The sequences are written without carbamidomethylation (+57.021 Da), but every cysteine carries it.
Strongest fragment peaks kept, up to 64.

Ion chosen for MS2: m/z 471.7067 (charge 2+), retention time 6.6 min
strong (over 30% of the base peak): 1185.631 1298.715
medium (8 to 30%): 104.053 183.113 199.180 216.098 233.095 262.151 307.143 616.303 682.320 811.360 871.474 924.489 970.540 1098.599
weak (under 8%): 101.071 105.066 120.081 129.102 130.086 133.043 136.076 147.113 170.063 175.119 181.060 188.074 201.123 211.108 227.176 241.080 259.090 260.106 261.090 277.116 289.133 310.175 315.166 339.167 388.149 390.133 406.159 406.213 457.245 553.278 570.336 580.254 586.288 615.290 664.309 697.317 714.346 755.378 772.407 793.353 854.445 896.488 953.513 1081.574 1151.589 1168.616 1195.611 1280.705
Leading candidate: MEEFVCK [99%]
Mods: only the fixed ones | Elemental formula: C40H63N9O13S2 | Monoisotopic mass: 941.3987 Da | Precursor mass error: +0.2 ppm | Share of listed intensity explained: 25% | Backbone bonds with an ion: 6 of 6 | Residues whose order the peaks leave open: none
Fragment ions:
imm(M) 104.053
imm(F) 120.081
y(1)-18 129.102
y(1)-17 130.086
imm(C(cam)) 133.043
y(1) 147.113
a(2) 233.095
b(2) 261.090
y(2)-18 289.133
y(2) 307.143
int. EEF-18 388.149
b(3) 390.133
int. EEF 406.159
y(3) 406.213
y(4) 553.278
y(5)-18 664.309
y(5) 682.320
y(6)-18 793.353
y(6) 811.360

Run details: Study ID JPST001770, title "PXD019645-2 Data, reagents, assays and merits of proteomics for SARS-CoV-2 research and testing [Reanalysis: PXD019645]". Peptides were produced with trypsin as the protease. Acquisition was done on Orbitrap Fusion Lumos.